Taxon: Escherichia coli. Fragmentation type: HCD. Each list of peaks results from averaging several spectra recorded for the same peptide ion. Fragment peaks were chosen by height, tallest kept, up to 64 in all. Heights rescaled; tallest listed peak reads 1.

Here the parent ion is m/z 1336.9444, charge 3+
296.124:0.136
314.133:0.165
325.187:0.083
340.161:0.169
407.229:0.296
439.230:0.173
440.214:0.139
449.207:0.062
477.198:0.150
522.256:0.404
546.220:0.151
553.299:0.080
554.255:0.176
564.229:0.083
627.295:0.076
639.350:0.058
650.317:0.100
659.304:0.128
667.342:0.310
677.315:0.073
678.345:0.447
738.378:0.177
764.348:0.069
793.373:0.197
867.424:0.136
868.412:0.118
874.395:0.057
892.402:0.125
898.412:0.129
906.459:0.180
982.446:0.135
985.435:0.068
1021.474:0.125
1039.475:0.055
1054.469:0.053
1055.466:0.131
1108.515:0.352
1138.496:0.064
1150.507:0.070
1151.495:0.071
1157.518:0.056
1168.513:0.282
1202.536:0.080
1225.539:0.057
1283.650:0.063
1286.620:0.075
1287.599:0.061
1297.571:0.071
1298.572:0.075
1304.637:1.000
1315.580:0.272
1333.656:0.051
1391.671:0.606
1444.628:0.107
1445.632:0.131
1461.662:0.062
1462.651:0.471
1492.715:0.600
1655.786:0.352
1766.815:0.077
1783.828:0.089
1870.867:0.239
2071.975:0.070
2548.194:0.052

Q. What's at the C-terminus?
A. Lysine, i.e. K.

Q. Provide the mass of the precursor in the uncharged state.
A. From (m/z − 1.00728) × 3 we get 4007.811 Da.

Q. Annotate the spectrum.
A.
y3+	407.229
y4+	522.256
y6+	678.345
y7+	793.373
y8+	906.459
y9+	1021.474
y10+	1108.515
y12+	1304.637
y13+	1391.671
y14+	1492.715
y15+	1655.786
y16+	1783.828
y17+	1870.867
b3+	340.161
b4+	439.230
b5+	554.255
b6+	667.342
b7+	738.378
b8+	867.424
b9+	982.446
b11+	1168.513
b12+	1315.580
b13+	1462.651
y12-H2O+	1286.620
y12-NH3+	1287.599
y16-NH3+	1766.815
b6-NH3+	650.317
b11-H2O+	1150.507
b11-NH3+	1151.495
b12-H2O+	1297.571
b13-H2O+	1444.628
b13-NH3+	1445.632
a6+	639.350
internal-PSE-H2O	296.124
internal-PSE	314.133
internal-PQV	325.187
internal-PQVD	440.214
internal-YTSP	449.207
internal-PSEY	477.198
internal-PQVDI	553.299
internal-PSEYS	564.229
internal-PVSDLD	627.295
internal-PSEYSL	677.315
b8+ M+1	868.412
b12-H2O+ M+1	1298.572

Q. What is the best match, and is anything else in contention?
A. NPQVDIAEDN[Deamidated]AFFPSEYSLSQYTSPVSDLDGVDYPK (prob. 0.99)

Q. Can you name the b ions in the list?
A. b3, b4, b5, b6, b7, b8, b9, b11, b12 and b13.

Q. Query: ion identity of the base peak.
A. Assignment for m/z 1304.637: y12+, i.e. the last 12 residues (PVSDLDGVDYPK), charge 1+.

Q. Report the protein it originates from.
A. Protein/nucleic acid deglycase 1 (hchA, P31658), residues 8 to 43.